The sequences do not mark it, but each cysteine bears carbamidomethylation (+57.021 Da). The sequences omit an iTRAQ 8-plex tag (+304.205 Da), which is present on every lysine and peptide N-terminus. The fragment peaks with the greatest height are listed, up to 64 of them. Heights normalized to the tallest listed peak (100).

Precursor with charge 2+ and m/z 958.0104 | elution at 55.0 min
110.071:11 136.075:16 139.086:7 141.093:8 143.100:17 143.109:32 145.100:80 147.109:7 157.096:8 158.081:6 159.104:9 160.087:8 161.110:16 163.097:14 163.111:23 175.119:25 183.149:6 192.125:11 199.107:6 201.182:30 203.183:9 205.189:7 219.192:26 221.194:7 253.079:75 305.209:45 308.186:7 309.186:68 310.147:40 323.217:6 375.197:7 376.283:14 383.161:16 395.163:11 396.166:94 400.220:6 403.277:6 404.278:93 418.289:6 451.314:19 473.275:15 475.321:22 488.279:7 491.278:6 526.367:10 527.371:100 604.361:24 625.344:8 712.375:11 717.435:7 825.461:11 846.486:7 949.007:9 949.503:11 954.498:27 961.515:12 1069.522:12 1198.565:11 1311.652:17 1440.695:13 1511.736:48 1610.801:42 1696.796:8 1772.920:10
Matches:
1. VAELEDELSHLAER (prob. 0.99)
Mods: only the fixed ones; Chemical formula: C75[13C]7H135N22[15N]O29; Calculated mass: 1914.0001 Da; Error: +3.2 ppm; Explained intensity: 30%; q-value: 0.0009; Taxon: Penaeus vannamei; Precursor neutral mass: 1914.006 Da
Fragment assignments:
110.071 11 imm H
136.075 16 unknown
139.086 7 unknown
141.093 8 unknown
143.100 17 unknown
143.109 32 unknown
145.100 80 unknown
147.109 7 unknown
157.096 8 unknown
158.081 6 unknown
159.104 9 unknown
160.087 8 unknown
161.110 16 unknown
163.097 14 unknown
163.111 23 unknown
175.119 25 y1
183.149 6 unknown
192.125 11 unknown
199.107 6 unknown
201.182 30 unknown
203.183 9 unknown
205.189 7 unknown
219.192 26 unknown
221.194 7 unknown
253.079 75 unknown
305.209 45 unknown
308.186 7 unknown
309.186 68 unknown
310.147 40 unknown
323.217 6 unknown
375.197 7 y3
376.283 14 a1
383.161 16 unknown
395.163 11 unknown
396.166 94 unknown
400.220 6 unknown
403.277 6 unknown
404.278 93 b1
418.289 6 unknown
451.314 19 unknown
473.275 15 unknown
475.321 22 b2
488.279 7 y4
491.278 6 unknown
526.367 10 unknown
527.371 100 unknown
604.361 24 b3
625.344 8 y5
712.375 11 y6
717.435 7 b4
825.461 11 y7
846.486 7 b5
949.007 9 prec-H2O^2
949.503 11 prec-NH3^2
954.498 27 y8
961.515 12 b6
1069.522 12 y9
1198.565 11 y10
1311.652 17 y11
1440.695 13 y12
1511.736 48 y13
1610.801 42 unknown
1696.796 8 unknown
1772.920 10 unknown

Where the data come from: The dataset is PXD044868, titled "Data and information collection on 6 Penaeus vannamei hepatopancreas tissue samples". The sample was sourced from Penaeus vannamei. Conditions of this sample: material: hepatopancreas; treatment: white spot syndrome virus infection; time: 12 h post infection. The enzyme used for digestion was trypsin. Note that the instrument was Q Exactive HF.